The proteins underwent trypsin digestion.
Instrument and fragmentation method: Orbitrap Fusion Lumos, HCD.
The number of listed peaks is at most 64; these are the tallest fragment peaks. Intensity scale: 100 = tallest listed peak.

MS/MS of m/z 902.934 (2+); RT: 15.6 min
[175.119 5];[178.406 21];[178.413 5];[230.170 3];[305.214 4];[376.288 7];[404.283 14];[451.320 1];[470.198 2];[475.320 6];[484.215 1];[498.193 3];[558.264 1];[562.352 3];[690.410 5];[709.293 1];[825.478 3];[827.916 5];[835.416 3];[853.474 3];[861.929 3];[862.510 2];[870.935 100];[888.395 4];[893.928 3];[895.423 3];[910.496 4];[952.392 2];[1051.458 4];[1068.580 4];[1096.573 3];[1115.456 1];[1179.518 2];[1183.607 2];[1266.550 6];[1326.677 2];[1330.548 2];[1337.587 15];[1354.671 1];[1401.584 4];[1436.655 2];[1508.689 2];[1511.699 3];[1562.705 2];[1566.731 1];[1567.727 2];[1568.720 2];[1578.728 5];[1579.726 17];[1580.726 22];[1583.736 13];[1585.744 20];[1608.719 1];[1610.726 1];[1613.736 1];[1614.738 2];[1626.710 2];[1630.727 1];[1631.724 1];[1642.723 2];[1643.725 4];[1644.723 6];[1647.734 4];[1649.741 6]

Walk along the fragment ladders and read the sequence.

For the precursor at m/z 902.934 in charge state 2+, the neutral mass is 1803.853 Da.

y ladder, starting at 19.018 for water plus a proton, read from the C-terminus:
y1 175.119: +156.101 = R
y? 709.293: +534.174 = unidentified residues
y? 952.392: +243.099 = tentatively D + Q, or E + N, or G + W, order unknown
y? 1115.456: +163.064 = Y
y? 1330.548: +215.092 = tentatively N + T, or Q + S, order unknown
y? 1401.584: +71.036 = A
Final y -> MH+: 403.28 = V with the terminal +304.21

From a start of one proton (1.007), the b ions read from the N-terminal end:
b1 404.283: +403.276 = V with the terminal +304.21
b2 475.320: +71.037 = A
b3 562.352: +87.032 = S
b4 690.410: +128.058 = Q
b5 853.474: +163.064 = Y
b6 910.496: +57.022 = G
b7 1096.573: +186.077 = W
b8 1183.607: +87.034 = S
b10 1354.671: +171.064 = tentatively G + N, order unknown
Delta (MH+ - H2O - last b): 432.18 = unidentified residues

The complement of y 175.119 lies 276.08 from b 1354.671: tentatively E + M(+15.99), order unknown

Together the steps give [TMTpro]-VASQYGWS<171.064><276.08>R, with each open stretch written as its mass.

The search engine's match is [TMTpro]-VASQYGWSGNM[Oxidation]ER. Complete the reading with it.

The gap of 171.064 is GN, calculated 171.064.
The gap of 276.08 is M[Oxidation]E, calculated 276.078.
Whole peptide: calculated 1803.853 Da, measured 1803.853.

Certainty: 99%
Fragment assignments:
  175.119 y1
  305.214 intact tag
  376.288 a1
  404.283 b1
  475.320 b2
  558.264 y5-CH4SO
  562.352 b3
  690.410 b4
  709.293 y6
  825.478 a5
  853.474 b5
  870.935 precursor-CH4SO^2
  888.395 y8-CH4SO
  893.928 precursor-H2O^2
  910.496 b6
  952.392 y8
  1051.458 y9-CH4SO
  1068.580 a7
  1096.573 b7
  1115.456 y9
  1179.518 y10-CH4SO
  1183.607 b8
  1266.550 y11-CH4SO
  1326.677 a10
  1330.548 y11
  1337.587 y12-CH4SO
  1354.671 b10
  1401.584 y12